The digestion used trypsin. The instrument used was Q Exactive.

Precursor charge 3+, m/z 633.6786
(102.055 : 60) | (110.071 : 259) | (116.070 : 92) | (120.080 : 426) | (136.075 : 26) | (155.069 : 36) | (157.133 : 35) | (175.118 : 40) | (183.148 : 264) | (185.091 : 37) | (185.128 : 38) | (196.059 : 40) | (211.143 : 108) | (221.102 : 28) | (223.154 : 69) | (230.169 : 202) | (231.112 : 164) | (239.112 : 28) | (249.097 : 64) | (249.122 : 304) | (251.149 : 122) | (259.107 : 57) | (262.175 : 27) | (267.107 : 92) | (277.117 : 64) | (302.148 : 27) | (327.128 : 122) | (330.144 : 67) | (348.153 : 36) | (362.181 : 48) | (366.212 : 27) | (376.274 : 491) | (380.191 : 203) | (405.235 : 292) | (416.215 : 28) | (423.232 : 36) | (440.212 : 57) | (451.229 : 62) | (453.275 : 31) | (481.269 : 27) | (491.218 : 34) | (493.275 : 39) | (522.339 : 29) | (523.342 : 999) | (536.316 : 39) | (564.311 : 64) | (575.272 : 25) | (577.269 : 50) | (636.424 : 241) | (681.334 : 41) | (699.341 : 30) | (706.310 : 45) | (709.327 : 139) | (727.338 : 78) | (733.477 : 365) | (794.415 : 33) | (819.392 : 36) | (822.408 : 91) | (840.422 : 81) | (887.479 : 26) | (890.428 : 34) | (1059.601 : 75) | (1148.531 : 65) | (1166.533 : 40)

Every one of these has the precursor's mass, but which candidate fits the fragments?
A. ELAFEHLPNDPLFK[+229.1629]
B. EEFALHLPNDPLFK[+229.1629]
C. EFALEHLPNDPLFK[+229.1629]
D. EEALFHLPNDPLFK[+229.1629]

Best fit: C
The counts of b and y ions that match are 9 for A, 9 for B, 11 for C and 9 for D.

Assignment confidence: confident
Marked peaks:
102.055  a1
110.071  imm H
120.080  imm F
157.133  internal AL-CO
183.148  internal LP-CO
185.128  internal AL
211.143  internal LP
223.154  internal HL-CO
230.169  cleaved tag
239.112  internal EH-CO
249.097  internal EH-H2O
249.122  a2
251.149  internal HL
259.107  b2-H2O
262.175  y2(2+)
267.107  internal EH
277.117  b2
327.128  internal PND
330.144  b3-H2O
348.153  b3
362.181  internal LEH-H2O
376.274  y1
380.191  internal LEH
440.212  internal LPND
451.229  internal ALEH
493.275  internal LEHL
523.342  y2
636.424  y3
699.341  a6
709.327  b6-H2O
727.338  b6
733.477  y4
822.408  b7-H2O
840.422  b7
1059.601  y7
1148.531  b10-H2O
1166.533  b10